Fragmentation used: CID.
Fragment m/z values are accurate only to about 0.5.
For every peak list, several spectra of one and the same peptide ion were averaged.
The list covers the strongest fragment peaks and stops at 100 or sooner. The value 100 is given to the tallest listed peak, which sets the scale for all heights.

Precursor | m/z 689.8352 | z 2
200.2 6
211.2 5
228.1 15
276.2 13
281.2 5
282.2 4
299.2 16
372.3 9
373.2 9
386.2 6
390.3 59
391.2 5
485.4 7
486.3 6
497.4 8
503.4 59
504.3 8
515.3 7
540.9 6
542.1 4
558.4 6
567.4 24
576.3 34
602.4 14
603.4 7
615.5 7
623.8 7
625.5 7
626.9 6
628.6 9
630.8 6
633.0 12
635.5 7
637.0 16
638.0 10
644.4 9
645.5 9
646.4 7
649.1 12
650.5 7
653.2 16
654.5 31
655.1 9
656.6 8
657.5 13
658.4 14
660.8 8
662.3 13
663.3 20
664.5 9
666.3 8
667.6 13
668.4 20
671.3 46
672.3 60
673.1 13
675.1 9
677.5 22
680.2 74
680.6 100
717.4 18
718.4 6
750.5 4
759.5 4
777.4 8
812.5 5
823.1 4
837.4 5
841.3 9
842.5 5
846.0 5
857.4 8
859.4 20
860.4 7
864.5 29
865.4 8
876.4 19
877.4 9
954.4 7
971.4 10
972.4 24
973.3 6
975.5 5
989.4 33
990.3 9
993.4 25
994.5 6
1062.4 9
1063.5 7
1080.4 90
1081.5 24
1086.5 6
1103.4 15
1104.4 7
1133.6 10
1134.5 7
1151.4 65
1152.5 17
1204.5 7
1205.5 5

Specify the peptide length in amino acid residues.
A total of 12 residues.

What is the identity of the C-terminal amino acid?
R, that is, arginine.

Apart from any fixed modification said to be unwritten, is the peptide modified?
Yes. Present: oxidation on M6.

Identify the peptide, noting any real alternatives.
NLASEM(+15.99)DVINTR (confident, 99%)

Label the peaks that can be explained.
m/z 200.2: a2
m/z 211.2: b2-NH3
m/z 228.1: b2
m/z 276.2: y2
m/z 281.2: b3-H2O
m/z 299.2: b3
m/z 372.3: y3-H2O
m/z 373.2: y3-NH3
m/z 386.2: b4
m/z 390.3: y3
m/z 391.2: y3 isotope
m/z 485.4: y4-H2O
m/z 497.4: y8++ or b5-H2O
m/z 503.4: y4
m/z 504.3: y4 isotope
m/z 515.3: b5
m/z 540.9: y9++
m/z 576.3: y10++
m/z 602.4: y5
m/z 603.4: y5 isotope
m/z 633.0: y11++
m/z 644.4: b6-H2O
m/z 662.3: b6
m/z 680.6: p-H2O++
m/z 717.4: y6
m/z 718.4: y6 isotope
m/z 777.4: b7
m/z 859.4: b8-NH3
m/z 860.4: b8-NH3 isotope
m/z 864.5: y7
m/z 865.4: y7 isotope
m/z 876.4: b8
m/z 877.4: b8 isotope
m/z 971.4: b9-H2O
m/z 972.4: b9-NH3
m/z 973.3: b9-NH3 isotope
m/z 975.5: y8-H2O
m/z 989.4: b9
m/z 990.3: b9 isotope
m/z 993.4: y8
m/z 994.5: y8 isotope
m/z 1062.4: y9-H2O
m/z 1080.4: y9
m/z 1081.5: y9 isotope
m/z 1086.5: b10-NH3
m/z 1103.4: b10
m/z 1104.4: b10 isotope
m/z 1133.6: y10-H2O
m/z 1151.4: y10
m/z 1152.5: y10 isotope
m/z 1204.5: b11
m/z 1205.5: b11 isotope

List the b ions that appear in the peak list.
b2, b3, b4, b5, b6, b7, b8, b9, b10 and b11.

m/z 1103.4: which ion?
The m/z 1103.4 peak is b10, meaning the first 10 residues (NLASEMDVIN), charge 1+.